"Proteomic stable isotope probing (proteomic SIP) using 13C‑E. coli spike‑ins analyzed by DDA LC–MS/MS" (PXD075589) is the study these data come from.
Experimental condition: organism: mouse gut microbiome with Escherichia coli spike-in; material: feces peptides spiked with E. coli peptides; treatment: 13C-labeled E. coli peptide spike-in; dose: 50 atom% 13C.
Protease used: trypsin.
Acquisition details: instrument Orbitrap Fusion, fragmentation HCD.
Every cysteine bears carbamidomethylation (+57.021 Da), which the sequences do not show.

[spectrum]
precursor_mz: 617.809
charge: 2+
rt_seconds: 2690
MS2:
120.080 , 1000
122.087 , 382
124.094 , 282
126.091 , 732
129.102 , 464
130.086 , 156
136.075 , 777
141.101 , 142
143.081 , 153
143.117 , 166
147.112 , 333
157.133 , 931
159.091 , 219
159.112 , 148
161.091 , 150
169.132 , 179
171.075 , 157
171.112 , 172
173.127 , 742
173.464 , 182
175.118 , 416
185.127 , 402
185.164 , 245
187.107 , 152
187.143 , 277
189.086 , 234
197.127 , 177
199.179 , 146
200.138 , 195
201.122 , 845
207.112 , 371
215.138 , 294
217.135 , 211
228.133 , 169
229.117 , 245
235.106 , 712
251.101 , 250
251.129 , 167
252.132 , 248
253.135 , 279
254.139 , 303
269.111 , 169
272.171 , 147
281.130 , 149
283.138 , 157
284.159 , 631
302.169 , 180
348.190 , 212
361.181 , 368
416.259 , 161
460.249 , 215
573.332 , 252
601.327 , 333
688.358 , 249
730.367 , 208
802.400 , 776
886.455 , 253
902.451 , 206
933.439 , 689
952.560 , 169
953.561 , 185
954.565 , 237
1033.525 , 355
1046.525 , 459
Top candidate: STLMNDLVGER - 99%
Modified residues: none
Formula: C50H87N15O19S
Calculated monoisotopic mass: 1233.6023 Da
Share of listed intensity explained: 23%
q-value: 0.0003
Precursor neutral mass: 1233.603 Da
Ion assignments:
175.118	y1
361.181	y3
460.249	y4
573.332	y5
688.358	y6
802.400	y7
933.439	y8
1046.525	y9
189.086	b2
302.169	b3
171.075	b2-H2O
284.159	b3-H2O
161.091	a2